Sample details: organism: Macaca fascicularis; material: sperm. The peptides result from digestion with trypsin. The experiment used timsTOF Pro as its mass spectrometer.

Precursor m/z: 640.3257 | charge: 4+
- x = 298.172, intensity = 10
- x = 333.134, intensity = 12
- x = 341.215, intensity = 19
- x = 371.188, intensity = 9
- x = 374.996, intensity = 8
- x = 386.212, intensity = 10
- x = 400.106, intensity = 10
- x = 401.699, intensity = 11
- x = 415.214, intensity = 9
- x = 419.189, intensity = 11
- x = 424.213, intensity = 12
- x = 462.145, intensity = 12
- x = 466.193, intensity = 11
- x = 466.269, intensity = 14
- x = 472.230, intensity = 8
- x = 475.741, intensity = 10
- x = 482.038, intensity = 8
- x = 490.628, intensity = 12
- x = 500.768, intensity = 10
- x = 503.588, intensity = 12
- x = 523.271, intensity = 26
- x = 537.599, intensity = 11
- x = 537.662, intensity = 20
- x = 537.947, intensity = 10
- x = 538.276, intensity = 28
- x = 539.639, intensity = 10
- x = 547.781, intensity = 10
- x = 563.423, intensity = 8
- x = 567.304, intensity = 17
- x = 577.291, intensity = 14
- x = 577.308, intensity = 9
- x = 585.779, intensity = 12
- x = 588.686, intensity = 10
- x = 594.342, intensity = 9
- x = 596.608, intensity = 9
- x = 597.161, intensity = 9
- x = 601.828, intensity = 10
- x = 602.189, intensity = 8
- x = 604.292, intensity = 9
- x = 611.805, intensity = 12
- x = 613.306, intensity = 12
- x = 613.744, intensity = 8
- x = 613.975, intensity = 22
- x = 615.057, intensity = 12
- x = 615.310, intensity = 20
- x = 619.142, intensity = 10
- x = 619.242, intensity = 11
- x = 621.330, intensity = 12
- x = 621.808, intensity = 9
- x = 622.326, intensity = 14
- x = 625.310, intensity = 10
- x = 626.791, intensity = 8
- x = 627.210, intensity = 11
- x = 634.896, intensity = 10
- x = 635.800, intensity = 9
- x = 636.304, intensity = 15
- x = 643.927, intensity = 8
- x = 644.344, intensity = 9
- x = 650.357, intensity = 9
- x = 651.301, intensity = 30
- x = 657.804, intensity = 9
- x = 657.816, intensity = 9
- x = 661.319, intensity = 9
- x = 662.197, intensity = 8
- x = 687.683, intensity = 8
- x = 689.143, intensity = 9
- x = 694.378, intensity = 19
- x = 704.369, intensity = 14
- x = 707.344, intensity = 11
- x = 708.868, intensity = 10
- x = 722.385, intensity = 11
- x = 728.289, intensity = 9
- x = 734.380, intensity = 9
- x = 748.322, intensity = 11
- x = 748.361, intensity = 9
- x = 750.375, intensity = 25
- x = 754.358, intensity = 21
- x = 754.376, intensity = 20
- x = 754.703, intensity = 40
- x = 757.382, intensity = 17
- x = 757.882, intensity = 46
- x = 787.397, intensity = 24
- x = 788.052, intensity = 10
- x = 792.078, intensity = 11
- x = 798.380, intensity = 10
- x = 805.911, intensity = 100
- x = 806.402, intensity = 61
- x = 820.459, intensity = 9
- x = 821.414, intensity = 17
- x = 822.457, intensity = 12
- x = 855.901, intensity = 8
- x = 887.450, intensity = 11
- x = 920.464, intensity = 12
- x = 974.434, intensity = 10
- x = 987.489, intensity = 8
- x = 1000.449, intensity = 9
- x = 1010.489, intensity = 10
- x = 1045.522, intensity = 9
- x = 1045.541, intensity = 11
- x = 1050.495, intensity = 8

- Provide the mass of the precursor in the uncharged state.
  It comes to 2557.274 Da, via (m/z − 1.00728) × 4.

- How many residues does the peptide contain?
  A total of 24 residues.

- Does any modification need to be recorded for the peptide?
  Modifications to report: none.

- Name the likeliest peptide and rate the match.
  TPVSSLHPEPPESGVSHPRPEPPK
Confidence: confident

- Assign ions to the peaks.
  298.172 b3
341.215 y3
371.188 internal-PVSS
472.230 b5
523.271 b10²⁺
537.599 y15³⁺
567.304 y5
577.308 internal-PRPEP
621.330 internal-PVSSLH
636.304 b12²⁺
644.344 y12²⁺
694.378 a7
704.369 b7-H2O
708.868 y13²⁺
722.385 b7
754.376 y21³⁺
754.703 y21³⁺ iso1
757.382 y14²⁺
757.882 b15²⁺
787.397 y22³⁺
805.911 y15²⁺
820.459 y7
987.489 y18²⁺
1045.522 b10

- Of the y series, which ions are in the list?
  y3, y5, y7, y12, y13, y14, y15, y18, y21 and y22.